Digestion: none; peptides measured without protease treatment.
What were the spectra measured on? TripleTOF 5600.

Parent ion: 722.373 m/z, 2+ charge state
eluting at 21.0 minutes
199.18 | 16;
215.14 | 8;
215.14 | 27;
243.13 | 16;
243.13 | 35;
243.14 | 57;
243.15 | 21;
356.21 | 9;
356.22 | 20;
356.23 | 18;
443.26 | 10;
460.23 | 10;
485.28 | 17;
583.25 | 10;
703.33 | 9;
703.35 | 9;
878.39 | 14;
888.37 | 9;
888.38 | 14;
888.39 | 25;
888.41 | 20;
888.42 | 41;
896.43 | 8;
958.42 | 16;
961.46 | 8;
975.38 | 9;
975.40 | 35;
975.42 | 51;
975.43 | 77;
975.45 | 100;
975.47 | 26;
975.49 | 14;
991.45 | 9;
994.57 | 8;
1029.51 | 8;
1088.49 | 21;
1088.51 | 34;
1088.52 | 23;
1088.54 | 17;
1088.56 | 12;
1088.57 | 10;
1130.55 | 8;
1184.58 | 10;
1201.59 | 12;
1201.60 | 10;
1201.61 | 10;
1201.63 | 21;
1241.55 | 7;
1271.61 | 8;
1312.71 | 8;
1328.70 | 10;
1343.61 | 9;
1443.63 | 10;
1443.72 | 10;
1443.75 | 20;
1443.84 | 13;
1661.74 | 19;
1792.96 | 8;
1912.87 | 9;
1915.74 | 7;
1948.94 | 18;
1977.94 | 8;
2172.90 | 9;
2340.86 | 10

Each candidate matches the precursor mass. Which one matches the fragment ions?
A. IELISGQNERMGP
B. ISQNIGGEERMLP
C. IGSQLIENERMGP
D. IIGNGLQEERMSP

Best fit: A

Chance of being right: 99%
Peaks accounted for: 460.23 is y4, 703.33 is y6, 888.41 is y8, 975.43 is y9, 1088.52 is y10, 1201.60 is y11, 243.13 is b2, 356.22 is b3, 1271.61 is b11, 1328.70 is b12, 958.42 is y9-NH3, 1184.58 is y11-NH3, 215.14 is a2, 1443.72 is prec